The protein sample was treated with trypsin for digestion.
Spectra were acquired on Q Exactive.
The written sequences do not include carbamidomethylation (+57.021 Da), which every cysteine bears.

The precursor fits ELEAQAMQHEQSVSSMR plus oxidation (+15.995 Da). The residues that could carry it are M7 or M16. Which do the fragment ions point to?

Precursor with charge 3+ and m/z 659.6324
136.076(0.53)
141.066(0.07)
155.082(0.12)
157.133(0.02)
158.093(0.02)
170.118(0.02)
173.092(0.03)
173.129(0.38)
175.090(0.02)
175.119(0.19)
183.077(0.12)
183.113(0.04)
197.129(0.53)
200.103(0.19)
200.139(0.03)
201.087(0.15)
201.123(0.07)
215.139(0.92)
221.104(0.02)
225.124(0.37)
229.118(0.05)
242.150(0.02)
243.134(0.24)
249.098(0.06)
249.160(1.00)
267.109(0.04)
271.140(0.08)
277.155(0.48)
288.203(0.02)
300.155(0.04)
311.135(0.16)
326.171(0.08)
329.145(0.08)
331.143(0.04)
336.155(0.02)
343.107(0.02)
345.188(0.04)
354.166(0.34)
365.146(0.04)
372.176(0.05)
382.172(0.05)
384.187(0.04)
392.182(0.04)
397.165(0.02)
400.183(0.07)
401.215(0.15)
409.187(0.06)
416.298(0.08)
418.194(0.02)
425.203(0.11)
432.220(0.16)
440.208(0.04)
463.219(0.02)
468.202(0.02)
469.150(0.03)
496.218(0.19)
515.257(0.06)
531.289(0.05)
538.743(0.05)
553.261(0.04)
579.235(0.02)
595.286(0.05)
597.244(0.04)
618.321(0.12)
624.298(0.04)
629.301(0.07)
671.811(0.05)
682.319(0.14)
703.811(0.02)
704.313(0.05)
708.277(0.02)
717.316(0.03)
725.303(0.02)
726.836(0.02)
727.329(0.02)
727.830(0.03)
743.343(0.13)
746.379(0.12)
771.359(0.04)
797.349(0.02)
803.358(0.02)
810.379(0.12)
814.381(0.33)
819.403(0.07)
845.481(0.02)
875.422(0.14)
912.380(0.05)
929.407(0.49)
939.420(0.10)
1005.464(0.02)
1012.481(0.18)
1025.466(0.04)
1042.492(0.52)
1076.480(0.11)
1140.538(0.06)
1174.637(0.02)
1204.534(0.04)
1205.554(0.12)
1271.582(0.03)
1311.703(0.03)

Modification at M16 explains y4 at 496.218, y6 at 682.319 and y7 at 810.379; modification at M7 does not. ELEAQAMQHEQSVSSM(ox)R, with M16 as the site.

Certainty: 99%
Interpreted peaks:
mz,ion
215.139,a2
225.124,b2-H2O
354.166,b3-H2O
243.134,b2
496.218,y4
175.119,y1
1012.481,y9-CH4SO
311.135,internal-EAQ-H2O
432.220,y4-CH4SO
875.422,y8-CH4SO
682.319,y6
618.321,y6-CH4SO
810.379,y7
746.379,y7-CH4SO
1076.480,y9
425.203,b4-H2O
939.420,y8
271.140,internal-AQA
329.145,internal-EAQ
400.183,internal-EAQA
1140.538,y10-CH4SO
409.187,y3
372.176,b3
538.743,y9 2+
595.286,y5
671.811,y12-CH4SO 2+
531.289,y5-CH4SO
1204.534,y10
553.261,b5-H2O
331.143,internal-QAM
771.359,y14-CH4SO 2+
624.298,b6-H2O
345.188,y3-CH4SO
1271.582,y11-CH4SO
703.811,y12 2+
803.358,y14 2+
158.093,y1-NH3
468.202,internal-AMQH
397.165,internal-MQH
Likely also present: IYIDANNNPER, charge 2, m/z 659.82; its peaks: b2 277.155, y3 401.215, y4 515.257, y5 629.301, y6 743.343, y7 814.381, y8 929.407, y9 1042.492, y10 1205.554